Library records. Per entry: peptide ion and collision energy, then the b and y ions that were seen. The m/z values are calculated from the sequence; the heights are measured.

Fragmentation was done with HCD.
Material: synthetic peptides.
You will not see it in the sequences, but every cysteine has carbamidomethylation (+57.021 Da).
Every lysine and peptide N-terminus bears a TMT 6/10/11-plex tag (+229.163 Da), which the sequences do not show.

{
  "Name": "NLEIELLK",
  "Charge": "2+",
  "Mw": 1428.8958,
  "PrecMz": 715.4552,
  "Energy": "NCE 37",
  "ions": [[344.213, 79, "b1"], [376.276, 79, "y1"], [457.297, 37, "b2"], [489.360, 43, "y2"], [586.340, 100, "b3"], [602.444, 43, "y3"], [699.424, 38, "b4"], [731.486, 41, "y4"], [828.466, 71, "b5"], [844.570, 33, "y5"], [941.551, 43, "b6"], [973.613, 24, "y6"], [1054.635, 20, "b7"], [1086.697, 15, "y7"]]
}

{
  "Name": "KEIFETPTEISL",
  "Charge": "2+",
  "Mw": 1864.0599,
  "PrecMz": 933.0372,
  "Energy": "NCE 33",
  "ions": [[219.134, 6, "y2"], [332.218, 1, "y3"], [587.428, 2, "b1"], [603.860, 34, "b6++"], [652.387, 2, "b7++"], [659.361, 6, "y6"], [702.911, 19, "b8++"], [716.471, 4, "b2"], [760.409, 2, "y7"], [767.432, 100, "b9++"], [823.974, 27, "b10++"], [829.555, 4, "b3"], [867.490, 12, "b11++"], [976.623, 3, "b4"], [1105.666, 9, "b5"], [1206.714, 13, "b6"], [1404.814, 1, "b8"], [1533.856, 2, "b9"]]
}

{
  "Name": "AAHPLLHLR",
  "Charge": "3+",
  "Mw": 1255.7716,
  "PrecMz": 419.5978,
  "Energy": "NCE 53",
  "ions": [[175.119, 26, "y1"], [213.135, 3, "y3++"], [255.155, 1, "b3++"], [288.203, 9, "y2"], [301.207, 100, "b1"], [372.244, 54, "b2"], [425.262, 6, "y3"], [509.303, 9, "b3"], [538.346, 4, "y4"], [651.430, 2, "y5"]]
}

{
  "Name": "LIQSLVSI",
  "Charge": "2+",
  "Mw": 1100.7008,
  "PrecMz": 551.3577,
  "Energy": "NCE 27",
  "ions": [[132.102, 21, "y1"], [219.134, 100, "y2"], [318.202, 7, "y3"], [343.254, 3, "b1"], [456.338, 8, "b2"], [584.397, 43, "b3"], [671.429, 35, "b4"], [784.513, 70, "b5"], [883.581, 92, "b6"], [970.613, 10, "b7"]]
}

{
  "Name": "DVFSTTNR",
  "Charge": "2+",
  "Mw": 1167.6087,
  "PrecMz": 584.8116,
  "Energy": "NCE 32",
  "ions": [[175.119, 88, "y1"], [289.162, 8, "y2"], [345.197, 98, "b1"], [390.210, 9, "y3"], [444.266, 54, "b2"], [491.257, 8, "y4"], [578.289, 23, "y5"], [591.334, 56, "b3"], [678.366, 48, "b4"], [725.358, 54, "y6"], [779.414, 51, "b5"], [824.426, 100, "y7"], [880.461, 42, "b6"], [994.504, 48, "b7"]]
}

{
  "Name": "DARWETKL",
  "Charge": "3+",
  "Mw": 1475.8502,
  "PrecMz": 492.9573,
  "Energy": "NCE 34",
  "ions": [[286.671, 21, "b3++"], [345.197, 50, "b1"], [444.232, 14, "b5++"], [489.360, 14, "y2"], [566.837, 100, "y7++"], [590.407, 21, "y3"]]
}

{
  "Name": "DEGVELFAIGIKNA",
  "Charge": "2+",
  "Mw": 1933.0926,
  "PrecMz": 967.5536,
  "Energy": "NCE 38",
  "ions": [[345.197, 86, "b1"], [474.240, 54, "b2"], [531.261, 66, "b3"], [561.356, 58, "y3"], [630.330, 57, "b4"], [674.440, 12, "y4"], [759.372, 100, "b5"], [844.545, 16, "y6"], [866.008, 8, "b12++"], [872.456, 55, "b6"], [915.582, 18, "y7"], [923.030, 3, "b13++"], [1019.525, 41, "b7"], [1062.651, 10, "y8"], [1090.562, 37, "b8"], [1175.735, 6, "y9"], [1203.646, 13, "b9"], [1260.667, 10, "b10"], [1304.778, 5, "y10"], [1373.751, 3, "b11"]]
}

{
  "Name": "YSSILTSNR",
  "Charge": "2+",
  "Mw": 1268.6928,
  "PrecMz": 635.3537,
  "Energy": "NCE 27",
  "ions": [[175.119, 100, "y1"], [289.162, 10, "y2"], [376.194, 8, "y3"], [393.234, 84, "b1"], [477.242, 19, "y4"], [480.266, 26, "b2"], [567.298, 29, "b3"], [590.326, 24, "y5"], [680.382, 76, "b4"], [703.410, 13, "y6"], [790.442, 27, "y7"], [793.466, 68, "b5"], [877.474, 63, "y8"], [894.513, 42, "b6"], [981.545, 18, "b7"], [1095.588, 21, "b8"]]
}

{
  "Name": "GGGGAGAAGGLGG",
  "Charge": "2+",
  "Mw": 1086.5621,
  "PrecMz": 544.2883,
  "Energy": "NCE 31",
  "ions": [[133.061, 5, "y2"], [246.145, 10, "y3"], [303.166, 3, "y4"], [360.188, 4, "y5"], [401.235, 1, "b3"], [431.225, 3, "y6"], [458.256, 2, "b4"], [529.293, 6, "b5"], [586.315, 23, "b6"], [657.352, 47, "b7"], [728.389, 23, "b8"], [785.410, 14, "b9"], [842.432, 100, "b10"], [955.516, 1, "b11"]]
}

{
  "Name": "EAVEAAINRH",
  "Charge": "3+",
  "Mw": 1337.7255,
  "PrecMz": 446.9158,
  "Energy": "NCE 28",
  "ions": [[156.077, 11, "y1"], [213.614, 2, "y3++"], [270.156, 13, "y4++"], [305.675, 18, "y5++"], [312.178, 3, "y2"], [341.193, 15, "y6++"], [359.213, 7, "b1"], [405.714, 4, "y7++"], [426.221, 53, "y3"], [430.250, 60, "b2"], [529.318, 83, "b3"], [539.305, 62, "y4"], [592.335, 17, "b9++"], [610.342, 55, "y5"], [658.361, 100, "b4"], [681.379, 44, "y6"], [729.398, 51, "b5"], [800.435, 32, "b6"], [810.422, 15, "y7"], [913.519, 1, "b7"]]
}

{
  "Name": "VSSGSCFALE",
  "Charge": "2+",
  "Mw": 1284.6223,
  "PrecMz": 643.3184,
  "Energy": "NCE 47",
  "ions": [[148.060, 44, "y1"], [261.145, 30, "y2"], [329.239, 89, "b1"], [416.271, 51, "b2"], [503.303, 53, "b3"], [560.324, 98, "b4"], [647.356, 100, "b5"], [807.387, 94, "b6"], [954.455, 12, "b7"]]
}

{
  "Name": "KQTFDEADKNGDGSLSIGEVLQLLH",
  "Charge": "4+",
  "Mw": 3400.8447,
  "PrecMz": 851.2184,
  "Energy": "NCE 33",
  "ions": [[156.077, 100, "y1"], [269.161, 30, "y2"], [358.247, 3, "b2++"], [382.245, 9, "y3"], [408.771, 2, "b3++"], [482.305, 3, "b4++"], [510.303, 4, "y4"], [539.818, 16, "b5++"], [604.340, 4, "b6++"], [622.351, 3, "b10+++"], [623.388, 5, "y5"], [679.700, 33, "b12+++"], [697.372, 10, "b8++"], [698.707, 2, "b13+++"], [722.456, 3, "y6"], [727.718, 11, "b14+++"], [765.413, 22, "b15+++"], [794.423, 31, "b16+++"], [832.118, 16, "b17+++"], [876.001, 3, "b9++"], [894.139, 91, "b19+++"], [908.520, 7, "y8"], [927.162, 48, "b20+++"], [964.857, 17, "b21+++"], [1005.065, 3, "y17++"], [1007.543, 15, "b22+++"], [1019.046, 10, "b12++"], [1021.604, 2, "y9"], [1045.238, 5, "b23+++"], [1082.932, 4, "b24+++"], [1091.073, 4, "b14++"], [1147.615, 7, "b15++"], [1191.131, 5, "b16++"], [1247.673, 3, "b17++"], [1340.705, 5, "b19++"], [1365.774, 2, "y13"], [1390.240, 3, "b20++"], [1446.781, 2, "b21++"]]
}

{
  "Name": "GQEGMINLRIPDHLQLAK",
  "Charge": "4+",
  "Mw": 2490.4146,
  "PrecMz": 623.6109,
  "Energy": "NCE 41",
  "ions": [[224.160, 1, "y2++"], [287.192, 2, "b1"], [376.276, 26, "y1"], [415.250, 5, "b2"], [447.313, 31, "y2"], [544.293, 3, "b3"], [560.397, 23, "y3"], [564.301, 7, "b13+++"], [587.363, 1, "y13+++"], [601.314, 10, "b4"], [614.837, 11, "b9++"], [644.682, 2, "b15+++"], [688.456, 15, "y4"], [719.906, 1, "b11++"], [732.355, 9, "b5"], [777.419, 100, "b12++"], [801.540, 2, "y5"], [845.439, 4, "b6"], [845.948, 15, "b13++"], [959.482, 3, "b7"]]
}

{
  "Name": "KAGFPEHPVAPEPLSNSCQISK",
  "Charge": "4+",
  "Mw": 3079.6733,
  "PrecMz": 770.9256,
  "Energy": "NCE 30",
  "ions": [[232.158, 1, "y2++"], [352.729, 1, "y4++"], [376.276, 21, "y1"], [409.241, 4, "b7+++"], [431.781, 3, "b4++"], [432.744, 5, "y5++"], [441.592, 1, "b8+++"], [463.308, 100, "y2"], [474.615, 5, "b9+++"], [476.260, 1, "y6++"], [498.294, 12, "b10+++"], [544.829, 7, "b6++"], [573.659, 17, "b12+++"], [576.392, 50, "y3"], [576.798, 1, "y8++"], [587.428, 1, "b1"], [606.010, 15, "b13+++"], [613.358, 42, "b7++"], [643.705, 17, "b14+++"], [661.885, 6, "b8++"], [672.715, 7, "b15+++"], [681.866, 11, "y10++"], [704.450, 28, "y4"], [710.730, 11, "b16+++"], [711.419, 38, "b9++"], [739.740, 18, "b17+++"], [746.937, 61, "b10++"], [793.084, 8, "b18+++"], [794.914, 4, "y12++"], [830.432, 9, "y13++"], [835.770, 13, "b19+++"], [859.985, 55, "b12++"], [862.555, 4, "b4"], [864.481, 19, "y5"], [873.465, 4, "b20+++"], [908.512, 3, "b13++"], [951.513, 14, "y6"], [965.054, 24, "b14++"], [1008.570, 8, "b15++"], [1065.591, 19, "b16++"], [1088.651, 4, "b6"], [1109.107, 9, "b17++"], [1152.588, 10, "y8"], [1189.122, 3, "b18++"], [1225.709, 10, "b7"], [1253.152, 5, "b19++"], [1265.672, 2, "y9"], [1362.725, 3, "y10"], [1421.831, 2, "b9"], [1492.868, 3, "b10"], [1588.820, 1, "y12"]]
}